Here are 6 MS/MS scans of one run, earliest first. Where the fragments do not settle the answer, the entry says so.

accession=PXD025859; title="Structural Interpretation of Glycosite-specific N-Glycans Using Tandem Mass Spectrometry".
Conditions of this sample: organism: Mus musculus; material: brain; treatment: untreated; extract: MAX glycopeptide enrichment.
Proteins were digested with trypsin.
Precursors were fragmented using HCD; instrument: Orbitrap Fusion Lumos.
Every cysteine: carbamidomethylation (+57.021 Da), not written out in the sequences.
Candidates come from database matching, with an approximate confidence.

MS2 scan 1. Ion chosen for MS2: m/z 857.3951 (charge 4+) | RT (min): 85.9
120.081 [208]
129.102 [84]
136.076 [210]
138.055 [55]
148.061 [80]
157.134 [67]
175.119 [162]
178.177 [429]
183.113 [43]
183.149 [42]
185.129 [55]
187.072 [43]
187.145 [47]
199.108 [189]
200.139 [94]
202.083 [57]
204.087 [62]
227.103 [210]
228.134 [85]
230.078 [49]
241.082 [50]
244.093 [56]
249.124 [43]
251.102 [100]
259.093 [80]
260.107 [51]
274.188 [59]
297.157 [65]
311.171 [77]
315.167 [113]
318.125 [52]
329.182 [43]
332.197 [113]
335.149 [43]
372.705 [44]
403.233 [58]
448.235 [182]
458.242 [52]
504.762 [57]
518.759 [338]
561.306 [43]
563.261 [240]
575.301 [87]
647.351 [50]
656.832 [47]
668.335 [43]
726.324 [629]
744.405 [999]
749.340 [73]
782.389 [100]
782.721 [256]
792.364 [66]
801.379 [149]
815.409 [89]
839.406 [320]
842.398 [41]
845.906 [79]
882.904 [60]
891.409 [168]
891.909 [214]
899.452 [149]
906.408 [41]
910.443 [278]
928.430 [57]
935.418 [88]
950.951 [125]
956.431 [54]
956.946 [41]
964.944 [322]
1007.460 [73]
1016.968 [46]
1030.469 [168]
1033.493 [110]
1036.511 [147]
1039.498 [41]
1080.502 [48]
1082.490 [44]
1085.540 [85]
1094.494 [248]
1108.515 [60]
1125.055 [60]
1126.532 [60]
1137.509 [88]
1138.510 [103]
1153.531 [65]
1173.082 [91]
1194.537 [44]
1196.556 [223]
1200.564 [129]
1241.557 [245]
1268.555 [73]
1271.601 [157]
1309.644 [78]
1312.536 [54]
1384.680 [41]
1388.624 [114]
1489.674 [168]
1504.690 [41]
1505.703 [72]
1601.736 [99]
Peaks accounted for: 744.405 is y6; 782.721 is y20+++ isotope; 1196.556 is y10; 136.076 is Imm-Y; 120.081 is Imm-F; 175.119 is y1; 1033.493 is y9; 782.389 is y20+++; 1173.082 is y20++; 1309.644 is y11; 274.188 is y2; 403.233 is y3; 647.351 is y5; 372.705 is y6++; 842.398 is y7-NH3
Ranked matches:
#1 AAQFAT[Phospho]ADPEPPLEELGYHIYSSDPPFEVR [65%]
#2 AAQFATADPEPPLEELGY[Phospho]HIYSSDPPFEVR [25%]
Positional isomers that this scan does not fully resolve.

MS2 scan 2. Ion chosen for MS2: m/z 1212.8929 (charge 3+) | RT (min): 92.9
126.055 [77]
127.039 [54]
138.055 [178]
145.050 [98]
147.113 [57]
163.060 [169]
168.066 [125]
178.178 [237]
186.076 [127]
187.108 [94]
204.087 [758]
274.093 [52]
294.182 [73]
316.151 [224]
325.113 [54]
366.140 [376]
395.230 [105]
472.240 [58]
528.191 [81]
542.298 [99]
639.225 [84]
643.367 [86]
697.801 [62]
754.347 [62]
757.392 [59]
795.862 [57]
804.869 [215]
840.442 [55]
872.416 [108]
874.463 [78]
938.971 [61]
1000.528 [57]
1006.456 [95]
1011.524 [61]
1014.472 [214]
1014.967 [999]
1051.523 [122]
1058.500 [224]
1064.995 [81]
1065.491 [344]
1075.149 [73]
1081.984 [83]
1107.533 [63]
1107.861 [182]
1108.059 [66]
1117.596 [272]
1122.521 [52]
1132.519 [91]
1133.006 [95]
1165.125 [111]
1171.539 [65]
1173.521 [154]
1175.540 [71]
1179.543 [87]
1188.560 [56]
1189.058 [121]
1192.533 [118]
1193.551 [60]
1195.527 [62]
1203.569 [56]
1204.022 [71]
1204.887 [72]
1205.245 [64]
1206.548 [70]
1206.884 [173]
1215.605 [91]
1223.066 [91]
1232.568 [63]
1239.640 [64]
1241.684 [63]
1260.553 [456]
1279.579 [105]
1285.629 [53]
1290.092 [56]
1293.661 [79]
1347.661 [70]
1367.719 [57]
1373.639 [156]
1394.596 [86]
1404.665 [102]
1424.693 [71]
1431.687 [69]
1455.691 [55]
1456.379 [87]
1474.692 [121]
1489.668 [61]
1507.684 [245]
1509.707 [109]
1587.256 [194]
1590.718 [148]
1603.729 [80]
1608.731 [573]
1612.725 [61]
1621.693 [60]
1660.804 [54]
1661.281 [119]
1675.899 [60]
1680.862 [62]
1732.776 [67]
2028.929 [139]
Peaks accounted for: 1014.967 is y17++; 1608.731 is b14; 1260.553 is y10; 1065.491 is y18++; 1507.684 is b13; 316.151 is internal DLS; 1058.500 is y8; 804.869 is b14++; 1206.884 is precursor-H2O+++; 1373.639 is y11; 1173.521 is y9; 1590.718 is b14-H2O; 2028.929 is y17; 1474.692 is y12; 1189.058 is b21++; 1192.533 is b10; 872.416 is y7; 1279.579 is b11; 395.230 is y3; 542.298 is y4; 1006.456 is y17-NH3++; 1223.066 is y21++; 1132.519 is b20++; 1179.543 is y20++; 1394.596 is b12; 1081.984 is b19++; 1603.729 is y13; 294.182 is y2; 1732.776 is y14; 1232.568 is b22++; 697.801 is b12++; 754.347 is b13++; 1612.725 is b28-H2O++; 1489.668 is b13-H2O; 757.392 is y6; 795.862 is b14-H2O++; 147.113 is y1; 1290.092 is b23++
Ranked matches:
#1 EALKDEYDDLSDLTPAQQ[Deamidated]ETLSDWDSQFTFK [85%]
#2 EALKDEYDDLSDLTPAQ[Deamidated]QETLSDWDSQFTFK [15%]
Positional isomers that this scan does not fully resolve.

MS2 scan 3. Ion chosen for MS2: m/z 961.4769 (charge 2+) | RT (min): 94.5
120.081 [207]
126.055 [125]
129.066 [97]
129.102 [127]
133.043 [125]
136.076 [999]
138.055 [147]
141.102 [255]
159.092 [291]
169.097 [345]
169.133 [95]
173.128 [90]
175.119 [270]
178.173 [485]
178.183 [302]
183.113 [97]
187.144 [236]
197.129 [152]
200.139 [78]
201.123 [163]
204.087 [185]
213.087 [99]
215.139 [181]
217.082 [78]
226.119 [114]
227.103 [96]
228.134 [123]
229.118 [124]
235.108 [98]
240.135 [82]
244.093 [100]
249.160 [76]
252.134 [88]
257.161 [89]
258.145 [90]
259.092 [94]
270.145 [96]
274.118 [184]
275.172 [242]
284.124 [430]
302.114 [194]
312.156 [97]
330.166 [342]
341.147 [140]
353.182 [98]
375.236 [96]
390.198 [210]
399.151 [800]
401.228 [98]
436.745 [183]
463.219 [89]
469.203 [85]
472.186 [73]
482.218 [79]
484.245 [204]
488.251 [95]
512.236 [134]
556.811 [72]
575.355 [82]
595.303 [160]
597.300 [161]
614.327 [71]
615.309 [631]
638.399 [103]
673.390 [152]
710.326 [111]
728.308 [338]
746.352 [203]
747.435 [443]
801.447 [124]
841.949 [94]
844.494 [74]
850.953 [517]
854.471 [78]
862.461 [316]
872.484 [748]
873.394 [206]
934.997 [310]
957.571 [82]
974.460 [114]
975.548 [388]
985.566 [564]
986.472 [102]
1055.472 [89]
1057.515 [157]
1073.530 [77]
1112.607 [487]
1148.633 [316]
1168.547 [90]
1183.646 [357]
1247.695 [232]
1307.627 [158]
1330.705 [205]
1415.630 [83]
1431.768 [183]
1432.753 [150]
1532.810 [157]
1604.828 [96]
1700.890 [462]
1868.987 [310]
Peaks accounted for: 615.309 is b5; 330.166 is b3; 159.092 is Imm-W; 275.172 is y2; 187.144 is a2; 390.198 is y3; 120.081 is Imm-F; 746.352 is y6; 215.139 is b2; 597.300 is b5-H2O; 1307.627 is b11; 197.129 is b2-H2O; 129.102 is y1-H2O; 974.460 is y8; 312.156 is b3-H2O; 258.145 is y2-NH3; 257.161 is y2-H2O; 1073.530 is y9
Ranked matches:
#1 TIDWVSFVEVMPQN[Deamidated]QK [98%]

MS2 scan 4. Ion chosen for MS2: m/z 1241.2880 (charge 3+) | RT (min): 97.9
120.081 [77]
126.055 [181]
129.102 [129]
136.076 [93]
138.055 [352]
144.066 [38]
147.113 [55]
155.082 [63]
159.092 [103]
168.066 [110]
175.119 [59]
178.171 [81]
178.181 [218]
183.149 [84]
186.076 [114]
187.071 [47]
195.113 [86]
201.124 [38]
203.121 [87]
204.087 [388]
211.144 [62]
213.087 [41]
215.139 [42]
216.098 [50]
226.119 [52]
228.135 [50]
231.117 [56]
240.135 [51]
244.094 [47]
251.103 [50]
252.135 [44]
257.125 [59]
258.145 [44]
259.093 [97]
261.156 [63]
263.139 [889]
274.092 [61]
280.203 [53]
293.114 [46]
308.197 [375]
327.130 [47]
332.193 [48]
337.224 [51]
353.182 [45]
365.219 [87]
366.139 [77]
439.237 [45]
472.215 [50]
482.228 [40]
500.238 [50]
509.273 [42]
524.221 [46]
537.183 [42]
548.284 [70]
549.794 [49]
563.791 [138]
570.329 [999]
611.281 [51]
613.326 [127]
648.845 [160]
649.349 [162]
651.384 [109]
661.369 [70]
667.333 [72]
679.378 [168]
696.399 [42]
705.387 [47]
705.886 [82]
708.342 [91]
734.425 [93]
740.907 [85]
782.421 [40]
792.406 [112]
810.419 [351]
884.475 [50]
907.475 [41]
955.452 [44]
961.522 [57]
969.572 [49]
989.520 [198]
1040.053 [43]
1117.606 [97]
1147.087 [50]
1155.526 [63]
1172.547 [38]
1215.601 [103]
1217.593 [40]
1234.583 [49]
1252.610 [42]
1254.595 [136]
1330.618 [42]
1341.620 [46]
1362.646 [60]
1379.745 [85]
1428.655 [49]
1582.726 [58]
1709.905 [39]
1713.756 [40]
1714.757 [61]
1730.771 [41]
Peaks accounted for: 570.329 is y5; 263.139 is y2; 308.197 is internal PPL; 1254.595 is b11; 365.219 is internal IPGP; 1379.745 is y14; 120.081 is Imm-F; 1155.526 is b10; 1714.757 is b16-NH3 isotope; 240.135 is internal AVS-H2O; 216.098 is b2; 472.215 is b4; 500.238 is internal PTATE; 1428.655 is b13; 327.130 is b3-NH3; 1341.620 is b12; 439.237 is internal LMPP; 955.452 is b8; 252.135 is internal PGP; 258.145 is internal AVS; 509.273 is internal PGPLGS; 1730.771 is b16; 1713.756 is b16-NH3
Ranked matches:
#1 SQQQKPEEEAVSSSQSPTATEIPGPLGSGLMPPLPF [90%]

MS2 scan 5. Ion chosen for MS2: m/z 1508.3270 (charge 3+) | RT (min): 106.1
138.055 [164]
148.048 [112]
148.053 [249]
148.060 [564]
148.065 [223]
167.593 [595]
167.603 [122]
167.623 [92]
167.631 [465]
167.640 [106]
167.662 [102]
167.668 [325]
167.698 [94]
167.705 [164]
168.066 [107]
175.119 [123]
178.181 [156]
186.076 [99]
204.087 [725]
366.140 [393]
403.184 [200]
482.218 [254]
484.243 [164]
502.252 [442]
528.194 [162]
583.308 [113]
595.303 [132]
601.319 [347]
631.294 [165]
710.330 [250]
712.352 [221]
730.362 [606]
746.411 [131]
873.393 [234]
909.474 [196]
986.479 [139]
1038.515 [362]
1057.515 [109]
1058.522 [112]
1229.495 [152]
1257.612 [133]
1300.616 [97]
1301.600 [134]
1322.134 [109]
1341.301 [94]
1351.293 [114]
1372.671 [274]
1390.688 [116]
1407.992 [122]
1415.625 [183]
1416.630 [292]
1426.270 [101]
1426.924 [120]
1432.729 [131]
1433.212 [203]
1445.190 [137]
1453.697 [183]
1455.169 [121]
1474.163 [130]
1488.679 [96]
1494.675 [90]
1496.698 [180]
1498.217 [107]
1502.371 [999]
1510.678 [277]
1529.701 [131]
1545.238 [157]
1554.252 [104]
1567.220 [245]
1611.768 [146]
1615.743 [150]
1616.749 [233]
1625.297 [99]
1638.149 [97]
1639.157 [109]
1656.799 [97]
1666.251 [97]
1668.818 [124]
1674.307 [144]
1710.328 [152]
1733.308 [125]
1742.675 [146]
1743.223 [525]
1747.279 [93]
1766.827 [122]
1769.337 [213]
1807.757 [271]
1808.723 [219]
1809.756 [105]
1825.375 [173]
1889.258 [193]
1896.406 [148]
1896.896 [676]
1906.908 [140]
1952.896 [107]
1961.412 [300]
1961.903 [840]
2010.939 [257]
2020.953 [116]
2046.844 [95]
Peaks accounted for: -
Ranked matches: none found

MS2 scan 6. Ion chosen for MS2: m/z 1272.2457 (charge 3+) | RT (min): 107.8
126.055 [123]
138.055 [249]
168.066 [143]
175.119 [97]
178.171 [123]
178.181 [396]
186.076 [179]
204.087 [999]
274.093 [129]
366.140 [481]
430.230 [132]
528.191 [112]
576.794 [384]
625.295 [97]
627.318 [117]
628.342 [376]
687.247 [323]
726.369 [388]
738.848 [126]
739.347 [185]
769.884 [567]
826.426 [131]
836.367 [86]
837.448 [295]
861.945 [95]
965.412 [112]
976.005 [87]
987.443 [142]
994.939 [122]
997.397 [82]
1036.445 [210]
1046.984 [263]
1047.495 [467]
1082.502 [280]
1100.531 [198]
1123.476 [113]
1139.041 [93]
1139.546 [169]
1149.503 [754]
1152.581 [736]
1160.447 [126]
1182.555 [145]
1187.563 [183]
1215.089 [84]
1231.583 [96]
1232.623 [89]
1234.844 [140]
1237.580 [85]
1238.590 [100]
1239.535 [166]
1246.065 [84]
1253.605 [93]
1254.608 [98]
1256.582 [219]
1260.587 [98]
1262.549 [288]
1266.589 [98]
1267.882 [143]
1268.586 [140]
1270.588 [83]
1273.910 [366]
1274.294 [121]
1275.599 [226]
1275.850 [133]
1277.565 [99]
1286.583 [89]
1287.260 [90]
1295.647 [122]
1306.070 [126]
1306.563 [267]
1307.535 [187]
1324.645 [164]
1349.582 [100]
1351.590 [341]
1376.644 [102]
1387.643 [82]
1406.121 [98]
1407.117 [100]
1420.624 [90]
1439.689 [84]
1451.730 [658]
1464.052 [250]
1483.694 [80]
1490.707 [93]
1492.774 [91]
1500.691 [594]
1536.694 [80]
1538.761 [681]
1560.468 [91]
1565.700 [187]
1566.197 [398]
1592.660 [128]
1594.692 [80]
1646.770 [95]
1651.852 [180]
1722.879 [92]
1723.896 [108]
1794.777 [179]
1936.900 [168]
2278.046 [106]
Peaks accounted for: 1149.503 is y20++; 1262.549 is y22++; 1306.563 is y23++ isotope; 1307.535 is y10; 1592.660 is y13; 1160.447 is y9; 1306.070 is y23++; 994.939 is y17++; 1349.582 is y24++; 1406.121 is y25++; 1420.624 is y11; 997.397 is y8; 1387.643 is b13
Ranked matches:
#1 QGLEAM[Oxidation]DEILSSPEPPDPAEVGDLFYDCVDTEMK at M+1 [65%]
#2 QGLEAMDEILSSP[Oxidation]EPPDPAEVGDLFYDCVDTEMK at M+1 [20%]
Positional isomers that this scan does not fully resolve.